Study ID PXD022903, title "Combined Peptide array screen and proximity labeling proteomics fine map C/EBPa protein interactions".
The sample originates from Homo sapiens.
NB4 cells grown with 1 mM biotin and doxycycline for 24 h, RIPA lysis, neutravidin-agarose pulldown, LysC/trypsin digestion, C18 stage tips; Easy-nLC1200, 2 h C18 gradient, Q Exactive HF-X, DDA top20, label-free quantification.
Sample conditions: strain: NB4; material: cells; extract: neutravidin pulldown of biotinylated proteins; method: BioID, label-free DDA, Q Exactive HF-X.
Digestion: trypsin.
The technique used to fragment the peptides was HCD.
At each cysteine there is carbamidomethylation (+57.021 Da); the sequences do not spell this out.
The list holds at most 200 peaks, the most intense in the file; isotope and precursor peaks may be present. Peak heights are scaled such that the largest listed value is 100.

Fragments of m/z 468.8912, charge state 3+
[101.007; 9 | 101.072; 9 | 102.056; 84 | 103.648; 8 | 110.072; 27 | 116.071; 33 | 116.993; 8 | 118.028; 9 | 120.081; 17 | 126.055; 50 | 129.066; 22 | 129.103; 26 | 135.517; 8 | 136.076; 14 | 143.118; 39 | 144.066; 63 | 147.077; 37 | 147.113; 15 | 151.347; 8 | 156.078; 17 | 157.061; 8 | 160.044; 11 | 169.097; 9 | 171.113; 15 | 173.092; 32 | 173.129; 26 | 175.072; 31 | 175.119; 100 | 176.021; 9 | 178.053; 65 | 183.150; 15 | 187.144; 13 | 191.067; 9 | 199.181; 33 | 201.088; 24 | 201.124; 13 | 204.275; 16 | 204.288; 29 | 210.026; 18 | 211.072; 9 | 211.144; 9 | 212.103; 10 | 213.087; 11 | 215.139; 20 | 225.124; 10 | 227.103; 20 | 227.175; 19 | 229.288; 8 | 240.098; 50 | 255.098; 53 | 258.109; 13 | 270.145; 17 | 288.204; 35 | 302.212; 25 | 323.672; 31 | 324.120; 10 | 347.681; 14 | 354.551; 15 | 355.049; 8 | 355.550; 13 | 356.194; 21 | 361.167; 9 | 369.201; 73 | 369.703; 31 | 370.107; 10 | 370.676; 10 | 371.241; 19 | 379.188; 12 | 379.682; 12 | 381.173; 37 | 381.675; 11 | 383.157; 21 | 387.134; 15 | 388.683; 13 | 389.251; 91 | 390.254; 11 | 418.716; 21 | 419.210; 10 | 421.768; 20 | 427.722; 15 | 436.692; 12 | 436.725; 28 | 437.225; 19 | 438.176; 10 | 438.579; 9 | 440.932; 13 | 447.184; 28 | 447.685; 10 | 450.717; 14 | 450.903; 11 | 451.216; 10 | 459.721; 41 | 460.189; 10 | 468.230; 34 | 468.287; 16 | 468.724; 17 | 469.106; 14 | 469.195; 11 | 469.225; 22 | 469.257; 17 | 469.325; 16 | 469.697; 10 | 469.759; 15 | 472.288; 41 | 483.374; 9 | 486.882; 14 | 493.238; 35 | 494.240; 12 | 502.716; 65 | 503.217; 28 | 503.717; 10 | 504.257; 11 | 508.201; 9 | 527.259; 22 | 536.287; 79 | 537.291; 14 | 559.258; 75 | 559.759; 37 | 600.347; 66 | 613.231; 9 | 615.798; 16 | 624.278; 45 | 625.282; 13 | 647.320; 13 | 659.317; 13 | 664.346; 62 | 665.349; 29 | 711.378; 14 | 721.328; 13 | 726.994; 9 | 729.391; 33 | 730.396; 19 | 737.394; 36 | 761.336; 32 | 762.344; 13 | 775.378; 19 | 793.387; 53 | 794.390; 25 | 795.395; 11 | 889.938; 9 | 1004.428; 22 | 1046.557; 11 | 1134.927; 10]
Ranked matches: {"SSIINEHMGSSSR": "99%"}
Mods: none; Theoretical neutral mass: 1403.6463 Da; Backbone bonds with an ion: 8 of 12; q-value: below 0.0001; Source protein: Histone-lysine N-methyltransferase 2A (KMT2A, Q03164); Protein's organism: Homo sapiens; Neutral mass: 1403.652 Da; Residues whose order the peaks leave open: N5-E6, G9-S12
Fragment assignments: 175.119 [y1], 102.056 [immonium E], 559.258 [y10^2], 502.716 [y9^2], 624.278 [y6], 559.759 [y10^2 13C], 381.173 [y7^2], 147.077 [a2], 493.238 [y5], 761.336 [y7], 175.072 [b2], 503.217 [y9^2 13C], 110.072 [immonium H], 1004.428 [y9], 270.145 [b3-H2O], 615.798 [y11^2], 762.344 [y7 13C], 625.282 [y6 13C], 659.317 [y12^2], 494.240 [int INEH], 436.692 [y8-H2O^2], 381.675 [y7^2 13C], 503.717 [y9^2 13C2], 157.061 [b2-H2O]